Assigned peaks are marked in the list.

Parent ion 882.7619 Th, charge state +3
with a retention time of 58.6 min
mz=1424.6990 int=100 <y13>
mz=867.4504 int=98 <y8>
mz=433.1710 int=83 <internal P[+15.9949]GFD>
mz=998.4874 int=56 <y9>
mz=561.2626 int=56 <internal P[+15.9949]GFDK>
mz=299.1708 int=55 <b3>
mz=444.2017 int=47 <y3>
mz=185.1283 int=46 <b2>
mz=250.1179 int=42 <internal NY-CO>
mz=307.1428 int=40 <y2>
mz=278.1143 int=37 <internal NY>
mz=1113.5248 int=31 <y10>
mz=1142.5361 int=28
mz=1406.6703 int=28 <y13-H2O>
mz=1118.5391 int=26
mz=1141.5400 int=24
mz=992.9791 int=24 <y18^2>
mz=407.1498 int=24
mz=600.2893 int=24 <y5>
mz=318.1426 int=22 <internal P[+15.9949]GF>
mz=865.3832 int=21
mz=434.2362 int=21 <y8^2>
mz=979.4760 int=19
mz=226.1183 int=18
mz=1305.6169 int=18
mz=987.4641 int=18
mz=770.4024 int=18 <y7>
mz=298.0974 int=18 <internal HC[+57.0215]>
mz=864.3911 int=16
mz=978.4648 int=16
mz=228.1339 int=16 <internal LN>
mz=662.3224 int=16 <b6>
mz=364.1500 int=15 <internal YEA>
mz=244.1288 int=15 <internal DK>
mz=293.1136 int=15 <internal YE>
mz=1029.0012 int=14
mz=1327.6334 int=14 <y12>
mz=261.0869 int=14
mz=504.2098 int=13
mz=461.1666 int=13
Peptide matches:
1. ALNYEAP[+15.9949]GFDKPTIDMPGLGVHC[+57.0215]K [near certain]
Molecular formula: C117H180N30O36S2; Precursor error: +0.8 ppm; Matched intensity: 77%; Protein: DNA polymerase III subunit gamma/tau (dnaX, N0BG96); Location: 151-174; Order not fixed by the main ion series: A1-L2, Y4-A6, P7-K11, T13-I14, G18-L19, G20-V21, C23-K24

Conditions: The sample was prepared from Hyphomicrobium sp. MC8b. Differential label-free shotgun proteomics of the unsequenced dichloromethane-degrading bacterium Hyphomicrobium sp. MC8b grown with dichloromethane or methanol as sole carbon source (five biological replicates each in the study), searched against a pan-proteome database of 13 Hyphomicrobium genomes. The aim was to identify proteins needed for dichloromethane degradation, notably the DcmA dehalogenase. Sample details: strain: MC8b; material: cells; medium: mineral minimal medium; time: exponential phase; genome: PRJEB40967. The protease here was trypsin. Tandem mass spectra were obtained on Q Exactive HF.